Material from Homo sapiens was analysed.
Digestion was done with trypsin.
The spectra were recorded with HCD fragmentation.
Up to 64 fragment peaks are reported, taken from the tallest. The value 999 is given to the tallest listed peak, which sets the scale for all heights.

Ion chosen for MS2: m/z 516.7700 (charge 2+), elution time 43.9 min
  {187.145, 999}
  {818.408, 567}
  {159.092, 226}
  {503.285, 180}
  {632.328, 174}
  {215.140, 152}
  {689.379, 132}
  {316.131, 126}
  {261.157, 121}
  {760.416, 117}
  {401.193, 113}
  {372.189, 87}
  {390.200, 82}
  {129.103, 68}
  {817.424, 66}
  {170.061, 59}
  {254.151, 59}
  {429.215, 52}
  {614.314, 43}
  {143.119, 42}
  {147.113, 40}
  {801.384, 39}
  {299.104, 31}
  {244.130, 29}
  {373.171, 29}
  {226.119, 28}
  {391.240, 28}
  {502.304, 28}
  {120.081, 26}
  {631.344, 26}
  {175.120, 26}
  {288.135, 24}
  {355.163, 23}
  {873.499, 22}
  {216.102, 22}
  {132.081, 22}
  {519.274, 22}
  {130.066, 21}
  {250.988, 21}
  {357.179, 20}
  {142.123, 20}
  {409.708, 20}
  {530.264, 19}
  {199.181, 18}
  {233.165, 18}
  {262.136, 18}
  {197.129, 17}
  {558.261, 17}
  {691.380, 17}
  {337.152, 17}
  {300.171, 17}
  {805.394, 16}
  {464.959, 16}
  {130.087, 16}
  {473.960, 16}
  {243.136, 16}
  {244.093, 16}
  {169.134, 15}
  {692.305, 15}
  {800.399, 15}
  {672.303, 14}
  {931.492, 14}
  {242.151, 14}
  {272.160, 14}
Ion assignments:
147.113: y1 +K
261.157: y2 +N
390.200: y3 +Q[Deamidated]
503.285: y4 +I
632.328: y5 +E
818.408: y6 +W
409.708: y6^2+
931.492: y7 +L
215.140: b2 +TL
530.264: b4 +WE
129.103: y1-H2O
130.087: y1-NH3
244.130: y2-NH3
372.189: y3-H2O
373.171: y3-NH3
614.314: y5-H2O
800.399: y6-H2O
801.384: y6-NH3
401.193: y6-NH3^2+
197.129: b2-H2O
187.145: a2
243.136: EI internal
244.093: Q[Deamidated]N internal
288.135: WE-CO internal
300.171: LW internal
316.131: WE internal
357.179: IQ[Deamidated]N internal
429.215: LWE internal
558.261: WEIQ[Deamidated] internal
159.092: Imm-W
Sequence: TLWEIQ[Deamidated]NK
Match confidence: good
Competing matches: TLWEIQN[Deamidated]K, speculative
PTMs: deamidation on Q6 | Calculated mass: 1031.5288 Da | Intensity explained: 76% | Cleavages seen: 7 of 7 | From protein: L-lactate dehydrogenase A-like 6B (LDHAL6B, Q9BYZ2) | Location: 371-378